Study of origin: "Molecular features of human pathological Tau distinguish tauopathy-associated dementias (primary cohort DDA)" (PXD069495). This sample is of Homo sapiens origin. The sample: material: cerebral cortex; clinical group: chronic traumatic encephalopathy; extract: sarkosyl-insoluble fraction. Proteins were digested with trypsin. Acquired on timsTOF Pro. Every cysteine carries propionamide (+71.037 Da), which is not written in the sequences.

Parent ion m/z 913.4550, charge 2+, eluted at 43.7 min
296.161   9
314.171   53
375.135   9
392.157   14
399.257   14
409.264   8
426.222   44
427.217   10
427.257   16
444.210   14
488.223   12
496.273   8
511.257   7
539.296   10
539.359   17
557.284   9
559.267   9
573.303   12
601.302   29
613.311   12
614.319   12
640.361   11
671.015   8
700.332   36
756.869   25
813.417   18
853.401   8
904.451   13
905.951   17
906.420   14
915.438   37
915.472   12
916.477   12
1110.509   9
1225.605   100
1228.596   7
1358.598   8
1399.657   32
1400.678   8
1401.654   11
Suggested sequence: EALICPTCNVTIHNR
Certainty: confident, 99%
Mods: only the fixed ones
Elemental formula: C76H128N24O24S2
Calculated mass: 1824.8975 Da
Precursor error: -1.1 ppm
Matched intensity: 60%
Cleavages seen: 7 of 14
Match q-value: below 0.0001
Source protein: Rho guanine nucleotide exchange factor 2 (ARHGEF2, Q92974)
Location: 64-78
Neutral mass: 1824.895 Da
Order not shown by the fragments: E1-A2, P6-V10, H13-R15
Annotated peaks:
- y10, 1225.605
- b3, 314.171
- y3, 426.222
- y11^2, 700.332
- y11, 1399.657
- b5, 601.302
- y12^2, 756.869
- y13^2, 813.417
- b4, 427.257
- p-H2O^2, 904.451
- y10^2, 613.311
- a5, 573.303
- y5, 640.361
- y4, 539.296
- b3-H2O, 296.161
- b12, 1400.678